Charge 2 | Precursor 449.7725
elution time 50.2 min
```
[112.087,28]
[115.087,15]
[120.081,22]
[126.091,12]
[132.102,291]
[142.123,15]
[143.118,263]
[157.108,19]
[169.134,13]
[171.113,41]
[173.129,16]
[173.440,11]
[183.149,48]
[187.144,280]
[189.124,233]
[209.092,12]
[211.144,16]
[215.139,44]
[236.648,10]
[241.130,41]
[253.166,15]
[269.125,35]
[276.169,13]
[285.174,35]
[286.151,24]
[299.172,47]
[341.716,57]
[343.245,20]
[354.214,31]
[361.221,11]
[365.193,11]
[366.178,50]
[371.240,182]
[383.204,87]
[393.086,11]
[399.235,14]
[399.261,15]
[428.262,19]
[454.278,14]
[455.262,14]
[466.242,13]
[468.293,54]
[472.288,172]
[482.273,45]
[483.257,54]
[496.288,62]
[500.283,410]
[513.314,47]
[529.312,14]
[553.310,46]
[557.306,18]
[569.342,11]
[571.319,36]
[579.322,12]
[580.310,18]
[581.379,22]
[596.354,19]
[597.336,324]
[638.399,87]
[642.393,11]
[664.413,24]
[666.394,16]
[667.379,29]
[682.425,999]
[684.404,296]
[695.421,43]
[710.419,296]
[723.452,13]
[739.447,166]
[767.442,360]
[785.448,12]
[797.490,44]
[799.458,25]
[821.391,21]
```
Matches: {"TIREPLGL": 0.99}
Formula: C40H71N11O12
Precursor mass error: +2.3 ppm
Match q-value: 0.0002
Protein: Tumor protein p53-inducible protein 11 (TP53I11, O14683)
Residues: 55-62
Order not fixed by the main ion series: none
Fragment annotation:
y1: 132.102
y2: 189.124
y4: 399.261
y6: 684.404
y7: 797.490
b2: 215.139
b3: 371.240
b4: 500.283
b5: 597.336
b5(2+): 299.172
b6: 710.419
b7: 767.442
y2-18: 171.113
y6-18: 666.394
y6-17: 667.379
b3-17: 354.214
b4-18: 482.273
b4-17: 483.257
b5-18: 579.322
b5-17: 580.310
a2: 187.144
a3: 343.245
a4: 472.288
a5: 569.342
a6: 682.425
a7: 739.447
internal PL-28: 183.149
internal PL: 211.144
internal RE: 286.151
internal REP-18: 365.193
internal REP: 383.204
internal IRE: 399.235
internal IREP: 496.288
immonium R-17: 112.087

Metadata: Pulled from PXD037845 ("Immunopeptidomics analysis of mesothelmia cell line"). Sampled organism(s): Homo sapiens. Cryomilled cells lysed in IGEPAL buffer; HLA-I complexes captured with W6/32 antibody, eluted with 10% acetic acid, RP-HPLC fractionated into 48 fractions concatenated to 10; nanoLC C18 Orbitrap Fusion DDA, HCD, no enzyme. The peptides were measured without protease digestion. MS/MS acquired on Orbitrap Fusion.